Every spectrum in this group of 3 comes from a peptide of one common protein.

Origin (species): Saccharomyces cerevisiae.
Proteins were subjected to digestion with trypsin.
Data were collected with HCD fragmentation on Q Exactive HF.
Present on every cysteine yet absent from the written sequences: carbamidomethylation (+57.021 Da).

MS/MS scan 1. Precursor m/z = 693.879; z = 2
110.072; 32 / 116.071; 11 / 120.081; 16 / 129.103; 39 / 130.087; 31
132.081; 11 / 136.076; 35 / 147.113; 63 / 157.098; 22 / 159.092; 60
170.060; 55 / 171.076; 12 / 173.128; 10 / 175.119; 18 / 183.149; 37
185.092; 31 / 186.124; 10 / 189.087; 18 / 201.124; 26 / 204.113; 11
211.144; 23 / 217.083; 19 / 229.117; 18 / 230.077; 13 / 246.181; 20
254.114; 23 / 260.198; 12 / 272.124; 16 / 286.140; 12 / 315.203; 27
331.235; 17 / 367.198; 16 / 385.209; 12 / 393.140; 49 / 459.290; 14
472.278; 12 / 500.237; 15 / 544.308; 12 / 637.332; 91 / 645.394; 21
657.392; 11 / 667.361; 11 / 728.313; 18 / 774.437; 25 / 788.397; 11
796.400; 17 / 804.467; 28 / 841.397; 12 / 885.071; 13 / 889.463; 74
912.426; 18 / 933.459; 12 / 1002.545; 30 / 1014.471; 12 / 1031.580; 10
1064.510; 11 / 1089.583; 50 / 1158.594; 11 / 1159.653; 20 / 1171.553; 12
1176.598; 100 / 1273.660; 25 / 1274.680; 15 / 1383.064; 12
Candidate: IPSSIDESVQAIK
Estimated confidence: high
Peak annotations: y1-H2O (129.10); y1-NH3 (130.09); y1 (147.11); internal PS-CO (157.10); internal SI-CO (173.13); a2 (183.15); internal PS (185.09); internal ES-CO (189.09); internal SI (201.12); b2 (211.14); internal ES (217.08); internal ID (229.12); internal PSS-H2O (254.11); y2 (260.20); internal PSS (272.12); y3 (331.24); b4-H2O (367.20); b4 (385.21); y4 (459.29); internal PSSID (500.24); y12++ (637.33); y6 (645.39); y7 (774.44); y8 (889.46); y9 (1002.55); y10 (1089.58); y11-H2O (1158.59); y11 (1176.60); y12 (1273.66)

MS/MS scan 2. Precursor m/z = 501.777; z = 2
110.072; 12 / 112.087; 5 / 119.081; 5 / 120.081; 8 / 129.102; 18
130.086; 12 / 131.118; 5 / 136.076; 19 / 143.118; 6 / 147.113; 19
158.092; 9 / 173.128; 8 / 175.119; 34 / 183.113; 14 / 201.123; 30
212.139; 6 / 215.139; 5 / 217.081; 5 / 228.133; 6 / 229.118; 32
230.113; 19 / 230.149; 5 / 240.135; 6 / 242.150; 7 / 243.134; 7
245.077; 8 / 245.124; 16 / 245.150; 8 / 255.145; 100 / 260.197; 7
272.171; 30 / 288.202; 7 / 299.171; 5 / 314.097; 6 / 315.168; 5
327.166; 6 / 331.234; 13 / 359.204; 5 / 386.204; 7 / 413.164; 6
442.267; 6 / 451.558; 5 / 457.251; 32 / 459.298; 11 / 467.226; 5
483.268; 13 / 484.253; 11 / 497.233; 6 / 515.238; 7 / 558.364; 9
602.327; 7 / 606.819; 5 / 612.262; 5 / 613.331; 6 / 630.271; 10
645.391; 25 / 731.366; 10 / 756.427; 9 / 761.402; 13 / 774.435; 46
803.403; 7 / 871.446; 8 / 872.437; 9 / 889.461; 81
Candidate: IDESVQAIK
Estimated confidence: high
Peak annotations: y1-H2O (129.10); y1-NH3 (130.09); y1 (147.11); a2 (201.12); b2 (229.12); y4++ (230.15); y2 (260.20); internal VQA (299.17); internal SVQ (315.17); y3 (331.23); internal SVQA (386.20); y4-NH3 (442.27); y5 (558.36); y6 (645.39); y7-H2O (756.43); y7 (774.44); y8-H2O (871.45); y8-NH3 (872.44); y8 (889.46)

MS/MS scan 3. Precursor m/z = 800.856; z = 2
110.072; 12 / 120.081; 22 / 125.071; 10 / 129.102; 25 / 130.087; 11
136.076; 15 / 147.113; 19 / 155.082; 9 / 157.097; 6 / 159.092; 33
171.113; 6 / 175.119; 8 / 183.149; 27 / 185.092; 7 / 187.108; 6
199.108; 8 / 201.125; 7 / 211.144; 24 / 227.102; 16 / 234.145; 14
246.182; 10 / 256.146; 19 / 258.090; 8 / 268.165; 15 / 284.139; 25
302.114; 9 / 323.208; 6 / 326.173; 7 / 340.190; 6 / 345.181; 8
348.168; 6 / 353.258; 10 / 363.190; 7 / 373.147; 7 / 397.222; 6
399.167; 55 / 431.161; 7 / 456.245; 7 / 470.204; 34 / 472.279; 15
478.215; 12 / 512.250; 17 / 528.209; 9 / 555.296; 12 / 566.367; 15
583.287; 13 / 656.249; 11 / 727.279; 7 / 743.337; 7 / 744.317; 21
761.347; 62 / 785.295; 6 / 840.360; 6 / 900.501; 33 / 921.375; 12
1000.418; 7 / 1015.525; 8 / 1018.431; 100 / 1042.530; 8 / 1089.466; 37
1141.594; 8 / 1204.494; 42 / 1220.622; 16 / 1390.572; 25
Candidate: LPWDAPCPWDESK
Estimated confidence: high
Peak annotations: y1-H2O (129.10); y1-NH3 (130.09); y1 (147.11); immonium W (159.09); a2 (183.15); b2 (211.14); y2 (234.15); internal PW-CO (256.15); internal PC (258.09); internal PW (284.14); internal WD (302.11); y3 (363.19); b3 (397.22); internal PWD (399.17); internal PWDA (470.20); y4 (478.22); b4 (512.25); internal PWDE (528.21); a5 (555.30); b5 (583.29); internal PCPWD (656.25); y6-H2O (743.34); y12++ (744.32); y6 (761.35); internal PCPWDE (785.30); y7 (921.38); y8-H2O (1000.42); y8 (1018.43); y9 (1089.47); y10 (1204.49); y11 (1390.57)

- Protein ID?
  Bifunctional purine biosynthetic protein ADE5,7 (ADE57, P07244).

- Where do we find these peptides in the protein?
  IPSSIDESVQAIK (163-175), IDESVQAIK (167-175), LPWDAPCPWDESK (654-666).

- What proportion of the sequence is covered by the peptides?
  Out of 802 residues, 26; that is 3%.